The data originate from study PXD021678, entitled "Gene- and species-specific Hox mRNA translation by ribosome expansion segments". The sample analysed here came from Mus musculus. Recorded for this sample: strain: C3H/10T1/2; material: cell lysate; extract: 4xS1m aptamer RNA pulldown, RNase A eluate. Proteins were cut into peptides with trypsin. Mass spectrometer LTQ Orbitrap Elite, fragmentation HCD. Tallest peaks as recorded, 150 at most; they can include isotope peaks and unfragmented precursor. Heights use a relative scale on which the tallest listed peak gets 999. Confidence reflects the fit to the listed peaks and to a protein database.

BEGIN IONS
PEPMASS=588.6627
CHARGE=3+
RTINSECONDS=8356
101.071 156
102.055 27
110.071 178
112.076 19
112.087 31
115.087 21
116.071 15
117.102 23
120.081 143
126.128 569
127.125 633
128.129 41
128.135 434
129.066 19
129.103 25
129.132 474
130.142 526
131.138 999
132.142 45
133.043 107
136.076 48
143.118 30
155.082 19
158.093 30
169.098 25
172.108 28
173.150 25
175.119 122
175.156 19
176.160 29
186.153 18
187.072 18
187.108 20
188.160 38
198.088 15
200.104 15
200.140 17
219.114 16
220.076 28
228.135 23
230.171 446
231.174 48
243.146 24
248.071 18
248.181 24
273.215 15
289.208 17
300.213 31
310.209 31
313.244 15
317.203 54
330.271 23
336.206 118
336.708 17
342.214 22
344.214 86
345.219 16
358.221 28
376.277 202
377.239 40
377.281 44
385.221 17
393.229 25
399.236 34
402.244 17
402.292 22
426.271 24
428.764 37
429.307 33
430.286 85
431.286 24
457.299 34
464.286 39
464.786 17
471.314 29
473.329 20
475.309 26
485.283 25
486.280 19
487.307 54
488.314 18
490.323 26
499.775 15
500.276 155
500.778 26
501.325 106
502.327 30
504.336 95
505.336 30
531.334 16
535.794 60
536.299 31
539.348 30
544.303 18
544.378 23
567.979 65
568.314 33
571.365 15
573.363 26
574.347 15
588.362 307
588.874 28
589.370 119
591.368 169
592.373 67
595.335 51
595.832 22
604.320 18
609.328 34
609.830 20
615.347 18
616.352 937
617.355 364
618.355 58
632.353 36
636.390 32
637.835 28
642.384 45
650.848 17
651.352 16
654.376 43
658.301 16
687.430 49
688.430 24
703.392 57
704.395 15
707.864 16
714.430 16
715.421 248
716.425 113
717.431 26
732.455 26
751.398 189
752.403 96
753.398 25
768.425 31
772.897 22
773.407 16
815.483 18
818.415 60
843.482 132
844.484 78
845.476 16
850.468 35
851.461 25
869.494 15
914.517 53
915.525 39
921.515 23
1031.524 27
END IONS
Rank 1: [+229.1629]-SLADVQAVC[+57.0215]SQK[+229.1629], 0.99
Error: +0.5 ppm
Intensity explained: 70%
Bonds covered: 11 of 11
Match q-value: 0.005
Protein's organism: Bos taurus
Stretches of unproven order: none
Identified fragments:
ion	m/z
y_1	376.28
y_2	504.34
y_3	591.37
y_4	751.40
y_5	850.47
b_1	317.20
b_2	430.29
b_3	501.33
b_4	616.35
b_5	715.42
b_6	843.48
b_7	914.52
y_2-NH3	487.31
y_3-H2O	573.36
y_3-NH3	574.35
a_1	289.21
a_2	402.29
a_3	473.33
a_5	687.43
a_6	815.48
internal-QA-CO	172.11
internal-AD	187.07
internal-QA	200.10
internal-VQ-CO	200.14
internal-C[+57.0215]S-CO	220.08
internal-VQ	228.14
internal-C[+57.0215]S	248.07
imm(Q)	101.07
imm(C(cam))	133.04
whole tag	230.17
tag reporter	126.13
tag reporter	127.13
tag reporter	128.13
tag reporter	128.14
tag reporter	129.13
tag reporter	130.14
tag reporter	131.14
tag reporter M+1	132.14
whole tag M+1	231.17
y_1 M+1	377.28
b_2 M+1	431.29
y_2-NH3 M+1	488.31
b_3 M+1	502.33
y_2 M+1	505.34
y_3 M+1	592.37
b_4 M+1	617.36
b_4 M+2	618.36
a_5 M+1	688.43
b_5 M+1	716.43
b_5 M+2	717.43
y_4 M+1	752.40
b_6 M+1	844.48
b_7 M+1	915.53